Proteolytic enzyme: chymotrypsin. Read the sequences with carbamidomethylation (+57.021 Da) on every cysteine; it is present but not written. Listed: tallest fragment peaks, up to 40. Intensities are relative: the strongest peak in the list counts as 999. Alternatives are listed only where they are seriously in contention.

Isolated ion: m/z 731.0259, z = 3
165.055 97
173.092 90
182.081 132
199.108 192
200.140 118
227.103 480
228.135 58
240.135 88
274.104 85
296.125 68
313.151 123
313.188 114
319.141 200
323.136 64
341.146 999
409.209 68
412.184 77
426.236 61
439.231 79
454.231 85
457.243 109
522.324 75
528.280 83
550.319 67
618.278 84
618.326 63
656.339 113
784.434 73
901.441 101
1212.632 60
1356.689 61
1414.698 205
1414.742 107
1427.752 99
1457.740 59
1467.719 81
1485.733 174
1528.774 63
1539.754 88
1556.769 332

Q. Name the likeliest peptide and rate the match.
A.
#1 AEKQAQKQQTASDAAPENIY (99%)

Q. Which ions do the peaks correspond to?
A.
mz,ion
173.092,a2
182.081,y1
240.135,int(AAP)
274.104,int(ASD)
323.136,int(PEN-H2O)
341.146,int(PEN)
409.209,y3
412.184,int(APEN)
439.231,b4-H2O
454.231,int(PENI)
457.243,b4
528.280,b5
618.278,y5-NH3
656.339,b6
784.434,b7
1212.632,b11
1414.698,b13
1457.740,a14
1467.719,b14-H2O
1485.733,b14
1528.774,a15
1539.754,b15-NH3
1556.769,b15

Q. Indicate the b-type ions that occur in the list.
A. b4, b5, b6, b7, b11, b13, b14 and b15.